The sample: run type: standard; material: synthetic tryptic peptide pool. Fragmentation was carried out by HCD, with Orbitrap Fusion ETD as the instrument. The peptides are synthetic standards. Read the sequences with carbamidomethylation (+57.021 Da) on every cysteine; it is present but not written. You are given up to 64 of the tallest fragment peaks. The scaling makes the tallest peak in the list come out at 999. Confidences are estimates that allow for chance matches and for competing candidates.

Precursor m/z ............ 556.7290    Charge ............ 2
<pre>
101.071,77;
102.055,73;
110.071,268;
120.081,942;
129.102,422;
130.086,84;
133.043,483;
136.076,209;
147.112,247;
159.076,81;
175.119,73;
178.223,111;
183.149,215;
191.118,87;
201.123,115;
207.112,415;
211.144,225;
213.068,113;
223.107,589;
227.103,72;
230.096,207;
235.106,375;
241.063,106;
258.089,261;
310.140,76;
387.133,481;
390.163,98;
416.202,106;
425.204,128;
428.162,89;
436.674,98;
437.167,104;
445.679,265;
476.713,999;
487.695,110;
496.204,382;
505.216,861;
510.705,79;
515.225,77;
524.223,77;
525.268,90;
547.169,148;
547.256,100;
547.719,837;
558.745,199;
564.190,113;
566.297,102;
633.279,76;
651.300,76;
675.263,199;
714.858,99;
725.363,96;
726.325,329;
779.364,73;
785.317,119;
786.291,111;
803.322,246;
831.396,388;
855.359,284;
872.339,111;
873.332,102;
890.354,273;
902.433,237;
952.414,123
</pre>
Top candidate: CPECKQSFG
Estimated confidence: very high
Close rivals: none found
PTMs: only the fixed ones
Calculated mass: 1111.4427 Da
Error: +0.7 ppm
Intensity explained: 60%
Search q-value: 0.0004
Observed mass: 1111.443 Da
Peak identities:
476.713  y8^2+
120.081  immonium F
547.719  parent-H2O^2+
223.107  y2
133.043  a1
387.133  b3
207.112  int(SF-CO)
235.106  int(SF)
726.325  y6
855.359  y7
890.354  b7
445.679  b7^2+
258.089  b2
803.322  b6
230.096  a2
675.263  b5
547.169  b4
952.414  y8
785.317  b6-H2O
872.339  b7-H2O
786.291  b6-NH3
437.167  b7-NH3^2+
566.297  y5
873.332  b7-NH3
436.674  b7-H2O^2+
510.705  b8-NH3^2+
101.071  immonium Q
515.225  int(PECK)
310.140  y3
102.055  immonium E
227.103  int(PE)